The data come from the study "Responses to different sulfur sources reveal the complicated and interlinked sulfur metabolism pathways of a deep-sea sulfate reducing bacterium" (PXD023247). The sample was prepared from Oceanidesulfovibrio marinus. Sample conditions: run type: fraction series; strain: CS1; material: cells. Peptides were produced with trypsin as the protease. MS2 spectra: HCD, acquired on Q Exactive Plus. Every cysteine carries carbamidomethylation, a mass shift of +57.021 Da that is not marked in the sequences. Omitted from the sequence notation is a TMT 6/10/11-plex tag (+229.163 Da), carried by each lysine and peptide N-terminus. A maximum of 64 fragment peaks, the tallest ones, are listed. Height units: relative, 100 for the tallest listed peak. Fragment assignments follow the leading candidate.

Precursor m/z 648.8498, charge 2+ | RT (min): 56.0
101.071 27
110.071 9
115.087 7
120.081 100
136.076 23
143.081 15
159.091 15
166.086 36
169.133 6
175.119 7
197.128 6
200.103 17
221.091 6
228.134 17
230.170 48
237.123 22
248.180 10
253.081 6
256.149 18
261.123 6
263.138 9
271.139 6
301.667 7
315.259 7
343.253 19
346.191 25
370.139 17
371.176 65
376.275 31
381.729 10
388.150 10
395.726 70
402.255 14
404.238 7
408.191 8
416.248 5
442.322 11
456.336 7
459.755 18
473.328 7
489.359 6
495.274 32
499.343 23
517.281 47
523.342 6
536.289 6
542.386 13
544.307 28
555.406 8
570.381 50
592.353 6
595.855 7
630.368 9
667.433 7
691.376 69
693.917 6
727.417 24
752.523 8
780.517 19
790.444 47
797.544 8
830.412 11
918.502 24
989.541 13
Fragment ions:
166.086 → y1
237.123 → y2
416.248 → b1
544.307 → b2
691.376 → b3
790.444 → b4
918.502 → b5
989.541 → b6
271.139 → QAA internal
101.071 → imm(Q)
120.081 → imm(F)
159.091 → imm(W)
230.170 → cleaved tag
Ranking:
1. WQFVQAAAF	99%
Calculated mass: 1295.6865 Da | Protein: Metallophosphoesterase (DQK91_01885, A0A6P1ZLL2) | Taxon: Oceanidesulfovibrio marinus | Peptide ends: one end was not made by the enzyme | Order not fixed by the main ion series: none